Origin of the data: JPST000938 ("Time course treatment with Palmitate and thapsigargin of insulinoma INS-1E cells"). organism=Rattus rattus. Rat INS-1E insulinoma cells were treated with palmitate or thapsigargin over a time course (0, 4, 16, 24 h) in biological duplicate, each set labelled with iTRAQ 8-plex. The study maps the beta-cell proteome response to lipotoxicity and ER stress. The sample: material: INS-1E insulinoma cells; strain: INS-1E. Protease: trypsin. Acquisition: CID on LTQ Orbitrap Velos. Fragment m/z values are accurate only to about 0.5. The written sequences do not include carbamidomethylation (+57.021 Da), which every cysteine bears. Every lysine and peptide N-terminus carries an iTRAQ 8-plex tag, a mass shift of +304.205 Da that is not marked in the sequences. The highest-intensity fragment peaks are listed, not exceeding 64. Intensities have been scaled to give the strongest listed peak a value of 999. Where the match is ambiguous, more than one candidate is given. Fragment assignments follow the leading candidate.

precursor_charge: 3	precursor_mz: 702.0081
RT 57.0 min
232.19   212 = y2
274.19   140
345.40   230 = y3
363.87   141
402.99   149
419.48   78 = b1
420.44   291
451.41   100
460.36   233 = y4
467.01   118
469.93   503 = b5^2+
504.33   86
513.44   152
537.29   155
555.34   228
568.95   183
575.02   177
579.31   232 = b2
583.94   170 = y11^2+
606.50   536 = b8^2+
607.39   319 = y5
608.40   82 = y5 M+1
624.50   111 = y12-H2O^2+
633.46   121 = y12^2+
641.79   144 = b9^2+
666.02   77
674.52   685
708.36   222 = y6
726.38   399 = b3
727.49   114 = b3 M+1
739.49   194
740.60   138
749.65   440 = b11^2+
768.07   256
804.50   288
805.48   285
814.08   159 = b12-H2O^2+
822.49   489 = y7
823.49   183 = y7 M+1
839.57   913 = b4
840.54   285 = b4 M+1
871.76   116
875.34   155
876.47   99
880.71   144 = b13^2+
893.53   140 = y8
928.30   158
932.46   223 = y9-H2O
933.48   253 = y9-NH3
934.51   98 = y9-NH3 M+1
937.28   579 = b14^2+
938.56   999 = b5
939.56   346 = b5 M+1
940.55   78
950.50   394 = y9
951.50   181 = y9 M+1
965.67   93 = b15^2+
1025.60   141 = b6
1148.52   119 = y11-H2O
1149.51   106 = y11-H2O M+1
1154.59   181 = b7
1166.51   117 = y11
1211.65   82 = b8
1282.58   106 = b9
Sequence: NCFIVSEGANTM[Oxidation]DIGR (high)
Modified residues: oxidation on M12
Monoisotopic mass: 2103.0032 Da
Intensity explained: 70%
Cleavages seen: 15 of 15
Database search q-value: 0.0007
Neutral mass: 2103.002 Da
Order taken from the database: none